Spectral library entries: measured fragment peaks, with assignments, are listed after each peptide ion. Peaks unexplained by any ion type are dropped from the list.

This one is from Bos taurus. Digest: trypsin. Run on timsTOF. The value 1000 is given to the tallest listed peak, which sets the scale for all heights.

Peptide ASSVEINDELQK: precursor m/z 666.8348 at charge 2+
<pre>
- 246.105   29 (b3)
- 258.141   28 (y2-NH3)
- 327.171   80 (b4-H2O)
- 345.176   70 (b4)
- 403.182   31 (int(SSVE))
- 456.204   102 (b5-H2O)
- 535.278   53 (y9-H2O++)
- 579.293   68 (y10-NH3++)
- 587.798   42 (y10++)
- 632.324   135 (y5)
- 746.364   691 (y6)
- 859.444   449 (y7)
- 970.484   58 (y8-H2O)
- 988.491   1000 (y8)
- 1087.543   58 (y9)
- 1174.587   165 (y10)
</pre>
Match confidence: 99%

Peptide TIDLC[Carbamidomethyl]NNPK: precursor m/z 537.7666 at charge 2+
<pre>
- 244.168   43 (y2)
- 302.165   40 (a3)
- 330.163   57 (b3)
- 341.178   63 (y3-NH3)
- 358.209   36 (y3)
- 472.243   64 (y4)
- 503.190   41 (int(DLC[Carbamidomethyl]N))
- 615.248   81 (y5-NH3)
- 632.283   358 (y5)
- 728.344   47 (y6-NH3)
- 745.360   380 (y6)
- 843.364   135 (y7-NH3)
- 860.387   1000 (y7)
</pre>
Match confidence: 99%

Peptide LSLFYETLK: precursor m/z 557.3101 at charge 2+
<pre>
- 296.192   46 (b3-H2O)
- 361.244   41 (y3)
- 472.274   87 (y4-H2O)
- 490.283   236 (y4)
- 541.229   90 (int(FYET))
- 635.343   67 (y5-H2O)
- 653.347   783 (y5)
- 800.415   1000 (y6)
- 913.495   507 (y7)
- 982.527   45 (y8-H2O)
- 1000.532   742 (y8)
</pre>
Match confidence: 99%

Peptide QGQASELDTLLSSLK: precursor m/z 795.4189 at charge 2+
<pre>
- 297.118   362 (b3-NH3)
- 314.148   394 (b3)
- 347.232   82 (y3)
- 367.171   118 (b4-H2O)
- 385.178   141 (b4)
- 416.246   72 (y4-H2O)
- 434.264   328 (y4)
- 547.341   446 (y5)
- 583.253   77 (b6-H2O)
- 660.431   85 (y6)
- 693.878   88 (y13-H2O++)
- 697.308   143 (b7-NH3)
- 761.473   343 (y7)
- 876.500   797 (y8)
- 989.585   458 (y9)
- 1118.614   324 (y10)
- 1205.648   563 (y11)
- 1589.830   1000 (prec)
</pre>
Match confidence: 99%